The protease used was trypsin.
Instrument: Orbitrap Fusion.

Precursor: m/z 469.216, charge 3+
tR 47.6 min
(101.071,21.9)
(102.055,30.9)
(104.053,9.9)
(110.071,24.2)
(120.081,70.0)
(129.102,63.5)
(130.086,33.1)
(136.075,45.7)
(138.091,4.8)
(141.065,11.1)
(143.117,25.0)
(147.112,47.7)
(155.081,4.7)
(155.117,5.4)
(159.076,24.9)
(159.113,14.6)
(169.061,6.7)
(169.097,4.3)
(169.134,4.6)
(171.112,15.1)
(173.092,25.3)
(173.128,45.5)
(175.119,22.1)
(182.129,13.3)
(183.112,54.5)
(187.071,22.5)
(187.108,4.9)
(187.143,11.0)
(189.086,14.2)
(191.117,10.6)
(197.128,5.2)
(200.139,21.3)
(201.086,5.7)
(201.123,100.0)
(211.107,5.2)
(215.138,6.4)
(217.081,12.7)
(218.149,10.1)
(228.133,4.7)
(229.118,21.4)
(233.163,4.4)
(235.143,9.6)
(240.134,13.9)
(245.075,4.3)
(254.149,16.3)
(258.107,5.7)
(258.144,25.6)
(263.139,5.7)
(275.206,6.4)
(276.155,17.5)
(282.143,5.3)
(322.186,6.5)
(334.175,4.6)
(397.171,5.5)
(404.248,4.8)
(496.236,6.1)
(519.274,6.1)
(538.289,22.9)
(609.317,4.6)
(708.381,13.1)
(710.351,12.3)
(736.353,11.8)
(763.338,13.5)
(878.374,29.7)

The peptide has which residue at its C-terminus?
That is lysine (K).

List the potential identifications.
EGLDIDDEDEKK, probability 99%

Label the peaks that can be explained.
- 102.055: a1
- 129.102: y1-H2O
- 130.086: y1-NH3
- 147.112: y1
- 159.076: a2
- 169.061: b2-H2O
- 187.071: b2
- 275.206: y2
- 282.143: b3-H2O
- 397.171: b4-H2O
- 404.248: y3
- 496.236: y8(2+)
- 519.274: y4
- 763.338: y6
- 878.374: y7